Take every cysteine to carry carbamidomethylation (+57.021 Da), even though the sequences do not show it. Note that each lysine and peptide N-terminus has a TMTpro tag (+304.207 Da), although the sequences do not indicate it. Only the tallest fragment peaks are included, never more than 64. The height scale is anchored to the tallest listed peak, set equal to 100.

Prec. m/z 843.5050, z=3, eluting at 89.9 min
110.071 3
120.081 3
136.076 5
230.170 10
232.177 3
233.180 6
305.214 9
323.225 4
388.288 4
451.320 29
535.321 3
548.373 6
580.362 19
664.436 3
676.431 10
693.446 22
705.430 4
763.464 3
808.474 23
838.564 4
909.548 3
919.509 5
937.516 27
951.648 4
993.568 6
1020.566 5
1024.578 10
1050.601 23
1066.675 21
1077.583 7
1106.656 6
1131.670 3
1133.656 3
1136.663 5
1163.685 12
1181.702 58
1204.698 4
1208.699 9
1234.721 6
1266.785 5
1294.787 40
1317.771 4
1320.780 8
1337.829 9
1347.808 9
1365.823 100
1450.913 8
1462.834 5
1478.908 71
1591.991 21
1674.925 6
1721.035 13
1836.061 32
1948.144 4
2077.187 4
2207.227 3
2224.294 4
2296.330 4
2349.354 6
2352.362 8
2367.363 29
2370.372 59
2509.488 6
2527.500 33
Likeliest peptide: TKLDDLALLEDLEK (99%)
Mods: only the fixed ones
Elemental formula: C95[13C]21H197N19[15N]6O35
Calculated mass: 2527.4931 Da
Intensity explained: 65%
Bonds covered: 12 of 13
Fragment annotation: y1 (451.320), y2 (580.362), y3 (693.446), y4 (808.474), y5 (937.516), y6 (1050.601), y7 (1163.685), y8 (1234.721), y9 (1347.808), y10 (1462.834), b2 (838.564), b3 (951.648), b4 (1066.675), b5 (1181.702), b6 (1294.787), b7 (1365.823), b8 (1478.908), b9 (1591.991), b10 (1721.035), b11 (1836.061), y5-H2O (919.509), a6 (1266.785), a7 (1337.829), a8 (1450.913), intact tag (305.214)

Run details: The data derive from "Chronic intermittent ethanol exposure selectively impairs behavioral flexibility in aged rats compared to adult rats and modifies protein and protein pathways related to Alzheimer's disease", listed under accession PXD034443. Organism: Rattus norvegicus. Sample details: material: hippocampus; time: aged (70 weeks old at start); tmt mix: ethanol gavage and water gavage rats; fraction: 2. Digested with trypsin. MS used: Q Exactive HF.